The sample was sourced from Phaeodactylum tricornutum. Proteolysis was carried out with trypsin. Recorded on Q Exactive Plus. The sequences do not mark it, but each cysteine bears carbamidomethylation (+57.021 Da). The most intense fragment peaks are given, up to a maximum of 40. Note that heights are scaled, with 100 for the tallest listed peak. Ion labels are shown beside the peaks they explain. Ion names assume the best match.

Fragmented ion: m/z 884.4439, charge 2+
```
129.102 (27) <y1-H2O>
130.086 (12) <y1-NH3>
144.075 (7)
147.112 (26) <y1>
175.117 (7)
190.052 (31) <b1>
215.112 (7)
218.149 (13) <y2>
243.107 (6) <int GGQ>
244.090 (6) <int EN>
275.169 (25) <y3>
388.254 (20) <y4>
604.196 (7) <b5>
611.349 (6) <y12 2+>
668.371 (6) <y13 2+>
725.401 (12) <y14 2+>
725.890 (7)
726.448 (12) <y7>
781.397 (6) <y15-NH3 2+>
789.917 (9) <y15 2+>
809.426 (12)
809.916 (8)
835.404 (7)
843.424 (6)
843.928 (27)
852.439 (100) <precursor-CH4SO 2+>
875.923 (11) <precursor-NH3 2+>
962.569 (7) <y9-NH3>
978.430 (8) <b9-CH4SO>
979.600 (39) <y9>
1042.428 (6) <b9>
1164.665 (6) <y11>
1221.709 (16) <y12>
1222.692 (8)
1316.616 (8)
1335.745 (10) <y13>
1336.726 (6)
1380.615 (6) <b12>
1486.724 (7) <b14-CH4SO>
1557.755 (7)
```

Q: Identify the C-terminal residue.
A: It is lysine (K).

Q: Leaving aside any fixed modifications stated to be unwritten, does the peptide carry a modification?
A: Yes, record acetylation on the N-terminus and oxidation on M1.

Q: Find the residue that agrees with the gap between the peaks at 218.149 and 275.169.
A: The gap equals 57.020 and corresponds to glycine (G), which has a residue mass of 57.021.

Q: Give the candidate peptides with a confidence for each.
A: [+42.0106]-M[+15.9949]ENNGGQPRPLQLGAK
P(correct): 0.99

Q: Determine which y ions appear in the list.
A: y1, y2, y3, y4, y7, y9, y11, y12, y13, y14 and y15.

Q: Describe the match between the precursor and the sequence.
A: The theoretical value, m/z 884.4440, yields a relative error of -0.1 ppm.